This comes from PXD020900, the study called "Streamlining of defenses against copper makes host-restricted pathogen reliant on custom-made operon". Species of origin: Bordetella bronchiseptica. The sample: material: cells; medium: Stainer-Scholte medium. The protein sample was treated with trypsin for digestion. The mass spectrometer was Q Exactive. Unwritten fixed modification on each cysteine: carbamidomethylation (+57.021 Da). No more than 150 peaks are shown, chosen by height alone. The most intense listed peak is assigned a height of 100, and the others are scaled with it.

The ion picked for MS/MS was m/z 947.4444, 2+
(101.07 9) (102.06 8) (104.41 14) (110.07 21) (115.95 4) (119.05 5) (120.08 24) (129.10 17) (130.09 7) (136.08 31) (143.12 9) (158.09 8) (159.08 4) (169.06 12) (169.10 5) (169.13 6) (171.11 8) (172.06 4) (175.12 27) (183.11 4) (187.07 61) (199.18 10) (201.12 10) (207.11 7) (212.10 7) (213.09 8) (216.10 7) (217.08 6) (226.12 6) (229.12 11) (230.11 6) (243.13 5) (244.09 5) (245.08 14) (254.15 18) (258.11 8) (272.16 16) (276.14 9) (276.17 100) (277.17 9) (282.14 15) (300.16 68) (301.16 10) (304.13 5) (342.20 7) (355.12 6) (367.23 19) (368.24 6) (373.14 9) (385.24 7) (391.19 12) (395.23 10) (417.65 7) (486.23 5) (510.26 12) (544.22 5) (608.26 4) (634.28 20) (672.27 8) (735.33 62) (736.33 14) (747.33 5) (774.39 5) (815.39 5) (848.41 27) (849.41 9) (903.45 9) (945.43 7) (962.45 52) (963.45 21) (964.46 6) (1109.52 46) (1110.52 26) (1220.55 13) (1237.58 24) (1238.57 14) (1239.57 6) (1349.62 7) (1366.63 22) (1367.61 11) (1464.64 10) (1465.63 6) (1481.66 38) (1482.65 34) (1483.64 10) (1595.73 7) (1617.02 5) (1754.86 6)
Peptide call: EGLIDEQFNITNEDTR
Certainty: 0.99
Competing matches: -
PTMs: none
Molecular formula: C79H124N22O32
Error: -0.5 ppm
Bond coverage: 13 of 15
Protein: Flavin reductase (L490_1491, A0ABR4R9L7)
Position in protein: 150-165
Protein's organism: Bordetella bronchiseptica
Residues the ladder does not order: E1-G2, N12-E13
Assigned peaks:
  101.07 imm Q
  102.06 a1
  120.08 imm F
  143.12 int(GL-CO)
  158.09 y1-NH3
  159.08 a2
  169.06 b2-H2O
  171.11 int(GL)
  175.12 y1
  187.07 b2
  201.12 int(ID-CO)
  216.10 int(TN)
  217.08 int(DT)
  229.12 int(ID)
  230.11 int(EQ-CO)
  244.09 int(NE)
  245.08 int(DE)
  258.11 int(EQ)
  272.16 a3
  276.14 int(QF)
  276.17 y2
  277.17 y2 isotope
  282.14 b3-H2O
  300.16 b3
  301.16 b3 isotope
  342.20 int(LID)
  355.12 int(DEQ-H2O)
  373.14 int(DEQ)
  391.19 y3
  395.23 b4-H2O
  510.26 b5-H2O
  634.28 y5
  735.33 y6
  736.33 y6 isotope
  848.41 y7
  849.41 y7 isotope
  945.43 y8-NH3
  962.45 y8
  963.45 y8 isotope
  964.46 y8 2nd isotope
  1109.52 y9
  1110.52 y9 isotope
  1220.55 y10-NH3
  1237.58 y10
  1366.63 y11
  1464.64 y12-NH3
  1465.63 y12-NH3 isotope
  1481.66 y12